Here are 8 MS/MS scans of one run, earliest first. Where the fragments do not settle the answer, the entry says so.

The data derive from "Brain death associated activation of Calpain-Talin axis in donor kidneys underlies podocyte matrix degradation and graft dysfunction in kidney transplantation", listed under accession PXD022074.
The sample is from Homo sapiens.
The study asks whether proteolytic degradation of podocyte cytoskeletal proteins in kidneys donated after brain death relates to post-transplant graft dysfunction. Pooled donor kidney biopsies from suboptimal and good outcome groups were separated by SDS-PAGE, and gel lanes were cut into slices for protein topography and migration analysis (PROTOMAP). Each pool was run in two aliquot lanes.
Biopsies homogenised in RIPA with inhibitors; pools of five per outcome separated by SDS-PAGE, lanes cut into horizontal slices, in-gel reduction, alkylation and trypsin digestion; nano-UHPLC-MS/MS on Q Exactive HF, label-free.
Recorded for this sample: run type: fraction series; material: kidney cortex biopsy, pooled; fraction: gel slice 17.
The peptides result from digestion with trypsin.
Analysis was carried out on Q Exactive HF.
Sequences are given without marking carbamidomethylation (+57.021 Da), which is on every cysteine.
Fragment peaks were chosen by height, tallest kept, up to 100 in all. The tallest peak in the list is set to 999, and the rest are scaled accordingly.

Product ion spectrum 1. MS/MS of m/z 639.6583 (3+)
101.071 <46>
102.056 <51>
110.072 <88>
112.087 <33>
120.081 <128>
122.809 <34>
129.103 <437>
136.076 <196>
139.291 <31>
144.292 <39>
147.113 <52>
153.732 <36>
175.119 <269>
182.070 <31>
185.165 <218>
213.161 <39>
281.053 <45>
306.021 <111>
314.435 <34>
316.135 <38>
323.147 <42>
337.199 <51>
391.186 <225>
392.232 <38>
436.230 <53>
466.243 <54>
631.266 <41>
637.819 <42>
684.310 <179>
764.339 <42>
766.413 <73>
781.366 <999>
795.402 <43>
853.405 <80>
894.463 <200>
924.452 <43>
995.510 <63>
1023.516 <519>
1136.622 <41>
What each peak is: immonium Q = 101.07 | immonium E = 102.06 | immonium R-NH3 = 112.09 | immonium Y = 136.08 | y1+ = 175.12 | a2+ = 185.17 | b2+ = 213.16 | internal-PSM = 316.14 | y6++ = 391.19 | y3+ = 466.24 | y5+ = 684.31 | y6-NH3+ = 764.34 | b7+ = 766.41 | y6+ = 781.37 | y13++ = 795.40 | b8+ = 894.46 | b9+ = 1023.52 | b10+ = 1136.62
Proposed sequence: VLS[+27.9949]RPNAQELPSMYQR
ID confidence: 65%
Lower-ranked matches: [+27.9949]-VLSRPNAQELPSMYQR (confidence 20%)
From protein: Prohibitin-2 (PHB2, Q99623) | Organism: Homo sapiens | Precursor neutral mass: 1915.953 Da

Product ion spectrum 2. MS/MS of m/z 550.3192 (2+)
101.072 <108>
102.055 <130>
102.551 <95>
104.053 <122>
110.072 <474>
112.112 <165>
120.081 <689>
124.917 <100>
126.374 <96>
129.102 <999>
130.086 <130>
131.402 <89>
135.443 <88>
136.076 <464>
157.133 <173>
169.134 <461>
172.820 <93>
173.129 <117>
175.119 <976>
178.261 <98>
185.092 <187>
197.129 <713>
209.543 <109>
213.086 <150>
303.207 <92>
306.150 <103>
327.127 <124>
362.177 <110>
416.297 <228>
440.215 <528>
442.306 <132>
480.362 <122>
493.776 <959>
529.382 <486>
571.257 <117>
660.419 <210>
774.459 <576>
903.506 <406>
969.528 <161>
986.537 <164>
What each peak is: no ion series assigned
Proposed sequence: not identified
Precursor neutral mass: 1098.624 Da

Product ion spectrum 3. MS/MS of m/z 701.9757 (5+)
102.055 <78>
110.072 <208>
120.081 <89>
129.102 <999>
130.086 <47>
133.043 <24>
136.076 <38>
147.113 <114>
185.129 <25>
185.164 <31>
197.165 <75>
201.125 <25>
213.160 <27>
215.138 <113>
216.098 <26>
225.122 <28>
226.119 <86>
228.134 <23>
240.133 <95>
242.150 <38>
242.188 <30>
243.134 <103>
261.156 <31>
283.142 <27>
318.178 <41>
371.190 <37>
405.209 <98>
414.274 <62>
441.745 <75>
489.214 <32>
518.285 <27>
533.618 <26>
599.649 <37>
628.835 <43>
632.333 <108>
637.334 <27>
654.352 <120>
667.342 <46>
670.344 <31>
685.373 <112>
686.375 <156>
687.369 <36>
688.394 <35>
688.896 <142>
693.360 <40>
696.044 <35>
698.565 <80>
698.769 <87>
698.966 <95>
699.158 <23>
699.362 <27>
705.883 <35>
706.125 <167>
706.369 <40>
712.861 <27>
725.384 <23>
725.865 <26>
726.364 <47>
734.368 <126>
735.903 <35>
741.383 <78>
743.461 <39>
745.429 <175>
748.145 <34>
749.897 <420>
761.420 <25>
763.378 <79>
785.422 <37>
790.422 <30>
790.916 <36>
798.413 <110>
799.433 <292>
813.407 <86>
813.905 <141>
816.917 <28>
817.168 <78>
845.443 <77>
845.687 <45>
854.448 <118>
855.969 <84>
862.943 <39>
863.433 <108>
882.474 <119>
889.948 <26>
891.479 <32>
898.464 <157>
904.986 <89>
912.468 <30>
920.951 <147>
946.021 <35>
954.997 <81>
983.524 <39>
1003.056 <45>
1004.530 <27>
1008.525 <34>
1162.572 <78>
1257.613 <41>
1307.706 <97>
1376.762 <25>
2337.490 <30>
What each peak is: immonium E = 102.06 | y1-H2O+ = 129.10 | y1-NH3+ = 130.09 | immonium C(cam) = 133.04 | immonium Y = 136.08 | y1+ = 147.11 | b2+ = 242.19 | y2+ = 261.16 | y3+ = 318.18 | y4+ = 405.21 | y5+ = 518.29 | y6+ = 632.33 | b6+ = 686.38 | b14++ = 735.90 | y7+ = 745.43 | b15++ = 785.42 | y18-H2O++ = 1008.53
Proposed sequence: KLELSDN[+0.9840]IISGGLEVLAEKCPNLTYLNLSGNK selected as M+2
ID confidence: 60%
Lower-ranked matches: KLELSDNIISGGLEVLAEKCPNLTYLNLSGNK selected as M+3 (confidence 20%); KLELSDNIISGGLEVLAEKCPN[+0.9840]LTYLNLSGNK selected as M+2 (confidence 5%)
From protein: Acidic leucine-rich nuclear phosphoprotein 32 family member E (ANP32E, Q9BTT0) | Organism: Homo sapiens | Precursor neutral mass: 3504.842 Da (M+2 peak)

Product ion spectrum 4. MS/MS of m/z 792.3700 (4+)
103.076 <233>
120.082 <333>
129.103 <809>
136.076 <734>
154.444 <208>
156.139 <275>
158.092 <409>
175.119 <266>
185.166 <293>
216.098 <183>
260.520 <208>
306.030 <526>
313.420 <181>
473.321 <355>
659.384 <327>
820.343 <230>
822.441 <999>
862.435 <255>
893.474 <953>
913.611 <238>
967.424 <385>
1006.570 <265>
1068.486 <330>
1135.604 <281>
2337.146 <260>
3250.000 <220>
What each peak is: immonium F = 120.08 | immonium Y = 136.08 | a2+ = 158.09 | y1+ = 175.12 | internal-TN = 216.10 | y4+ = 473.32 | y6+ = 659.38 | b7+ = 820.34 | y7+ = 822.44 | y8+ = 893.47 | b8+ = 967.42 | y9+ = 1006.57 | b9+ = 1068.49 | y10+ = 1135.60
Proposed sequence: NAYARDEFTNTCAADSEIELAYADVAKR selected as M+2
ID confidence: 75%
Lower-ranked matches: NAYARDEFTN[+0.9840]TCAADSEIELAYADVAKR selected as M+1 (confidence 15%)
From protein: Chloride intracellular channel protein 5 (CLIC5, Q9NZA1) | Organism: Homo sapiens | Precursor neutral mass: 3165.451 Da (M+2 peak)

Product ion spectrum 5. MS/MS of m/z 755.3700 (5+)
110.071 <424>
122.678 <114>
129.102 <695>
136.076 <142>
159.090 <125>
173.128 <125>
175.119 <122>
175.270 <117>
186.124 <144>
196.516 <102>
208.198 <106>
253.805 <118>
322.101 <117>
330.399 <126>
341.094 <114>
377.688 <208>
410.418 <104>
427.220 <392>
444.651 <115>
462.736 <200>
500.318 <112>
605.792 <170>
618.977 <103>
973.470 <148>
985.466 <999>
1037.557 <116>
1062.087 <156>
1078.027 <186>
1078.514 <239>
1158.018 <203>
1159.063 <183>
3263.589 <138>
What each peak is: immonium H = 110.07 | immonium Y = 136.08 | immonium W = 159.09 | y1+ = 175.12 | b2+ = 186.12 | b7++ = 377.69 | b8++ = 427.22 | b9++ = 462.74 | y9++ = 605.79 | y16++ = 985.47 | b10+ = 1037.56 | y18++ = 1078.03
Proposed sequence: KGVTACHVALAAYLCGKPDVAVYDGSWSEWFRR selected as M+3
ID confidence: 90%
Formula: C170H253N47O47S2 | Monoisotopic mass: 3768.8293 Da | From protein: Thiosulfate sulfurtransferase (TST, Q16762) | Organism: Homo sapiens | Precursor neutral mass: 3771.814 Da (M+3 peak)

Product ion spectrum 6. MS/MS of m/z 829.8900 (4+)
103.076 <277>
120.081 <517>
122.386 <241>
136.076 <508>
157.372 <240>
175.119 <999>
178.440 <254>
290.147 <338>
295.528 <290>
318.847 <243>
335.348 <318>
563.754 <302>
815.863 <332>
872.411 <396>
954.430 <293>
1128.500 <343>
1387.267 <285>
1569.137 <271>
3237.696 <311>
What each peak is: immonium F = 120.08 | immonium Y = 136.08 | y1+ = 175.12 | y2+ = 290.15 | y9++ = 563.75 | y13++ = 815.86 | y14++ = 872.41 | y18++ = 1128.50
Proposed sequence: VIHCTVPPGVDSFYLEIFDERAFSMDDR selected as M+1
ID confidence: 60%
Precursor neutral mass: 3315.531 Da (M+1 peak)

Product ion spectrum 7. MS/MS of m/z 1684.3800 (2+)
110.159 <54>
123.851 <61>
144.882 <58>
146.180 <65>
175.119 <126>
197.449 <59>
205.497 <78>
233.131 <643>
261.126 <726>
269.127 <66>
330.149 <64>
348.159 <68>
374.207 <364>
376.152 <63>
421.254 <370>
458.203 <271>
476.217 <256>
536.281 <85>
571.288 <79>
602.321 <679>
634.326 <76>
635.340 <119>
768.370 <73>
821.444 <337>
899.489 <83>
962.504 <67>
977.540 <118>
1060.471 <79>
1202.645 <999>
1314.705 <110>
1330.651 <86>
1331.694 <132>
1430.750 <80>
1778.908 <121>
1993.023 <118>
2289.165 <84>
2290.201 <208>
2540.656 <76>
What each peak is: y1+ = 175.12 | a2+ = 233.13 | b2+ = 261.13 | b3-H2O+ = 330.15 | b3+ = 348.16 | internal-PYL = 374.21 | y3+ = 421.25 | b4-H2O+ = 458.20 | b4+ = 476.22 | y4+ = 536.28 | y5+ = 635.34 | y7+ = 821.44 | b8+ = 962.50 | y9+ = 977.54 | y11+ = 1202.65 | y12+ = 1331.69 | y13+ = 1430.75 | y16+ = 1778.91 | y18+ = 1993.02 | y21+ = 2290.20
Proposed sequence: M[+15.9949]LSQPYLLDPSITLGQYVQ[+0.9840]PQGVSVVDFVR selected as M+1
ID confidence: 90%
Formula: C153H240N36O47S | Monoisotopic mass: 3365.7217 Da | From protein: Elongation factor Ts, mitochondrial (TSFM, P43897) | Organism: Homo sapiens | Precursor neutral mass: 3366.745 Da (M+1 peak)

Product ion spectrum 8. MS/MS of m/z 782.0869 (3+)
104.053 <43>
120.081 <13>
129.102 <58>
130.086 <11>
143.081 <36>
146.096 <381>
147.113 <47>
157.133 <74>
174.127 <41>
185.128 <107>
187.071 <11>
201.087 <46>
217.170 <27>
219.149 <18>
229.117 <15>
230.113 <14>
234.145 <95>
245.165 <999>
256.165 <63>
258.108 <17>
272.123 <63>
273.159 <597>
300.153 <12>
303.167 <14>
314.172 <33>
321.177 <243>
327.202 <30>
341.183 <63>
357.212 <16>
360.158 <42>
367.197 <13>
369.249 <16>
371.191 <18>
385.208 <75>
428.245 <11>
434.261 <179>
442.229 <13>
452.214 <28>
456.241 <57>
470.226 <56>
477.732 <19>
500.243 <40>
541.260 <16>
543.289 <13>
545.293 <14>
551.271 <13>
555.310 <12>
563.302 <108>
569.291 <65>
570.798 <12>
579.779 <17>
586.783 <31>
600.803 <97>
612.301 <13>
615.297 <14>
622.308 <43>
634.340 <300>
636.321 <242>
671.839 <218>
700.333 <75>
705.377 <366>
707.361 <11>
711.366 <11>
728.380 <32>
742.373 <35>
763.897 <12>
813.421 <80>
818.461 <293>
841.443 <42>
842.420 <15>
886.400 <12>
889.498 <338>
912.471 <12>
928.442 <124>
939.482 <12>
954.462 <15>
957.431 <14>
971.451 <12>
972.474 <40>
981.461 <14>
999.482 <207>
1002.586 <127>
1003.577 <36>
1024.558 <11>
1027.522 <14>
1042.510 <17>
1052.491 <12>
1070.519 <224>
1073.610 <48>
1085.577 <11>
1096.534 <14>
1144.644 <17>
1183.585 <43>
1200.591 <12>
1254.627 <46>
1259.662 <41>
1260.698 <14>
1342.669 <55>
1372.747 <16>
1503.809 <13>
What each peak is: immonium M = 104.05 | immonium F = 120.08 | y1-H2O+ = 129.10 | y1-NH3+ = 130.09 | internal-AA = 143.08 | y1+ = 147.11 | internal-AL-CO = 157.13 | internal-AL = 185.13 | internal-DA = 187.07 | internal-AE = 201.09 | internal-EV = 229.12 | y2+ = 234.15 | a2+ = 245.17 | internal-AAL = 256.17 | internal-DAA = 258.11 | internal-AAE = 272.12 | b2+ = 273.16 | internal-LDA = 300.15 | y3-H2O+ = 303.17 | internal-AEI = 314.17 | y3+ = 321.18 | internal-AALA = 327.20 | internal-PDK = 341.18 | internal-KEV = 357.21 | internal-FPD = 360.16 | internal-ALAL = 369.25 | internal-LDAA = 371.19 | internal-LAAE = 385.21 | y4+ = 434.26 | internal-PDKE = 470.23 | b9++ = 543.29 | y5-H2O+ = 545.29 | y5+ = 563.30 | internal-PDKEV = 569.29 | b10++ = 600.80 | y6+ = 634.34 | b11++ = 636.32 | b12++ = 671.84 | internal-PDKEVM = 700.33 | y7+ = 705.38 | b13++ = 728.38 | b6+ = 742.37 | b14++ = 763.90 | y8+ = 818.46 | b7+ = 841.44 | y9+ = 889.50 | y10+ = 1002.59 | y11+ = 1073.61 | b9+ = 1085.58 | b10+ = 1200.59 | b12+ = 1342.67 | y15+ = 1503.81
Proposed sequence: [+26.0157]-VFPDKEVMLDAALALAAEISSK
ID confidence: 70%
Precursor neutral mass: 2343.239 Da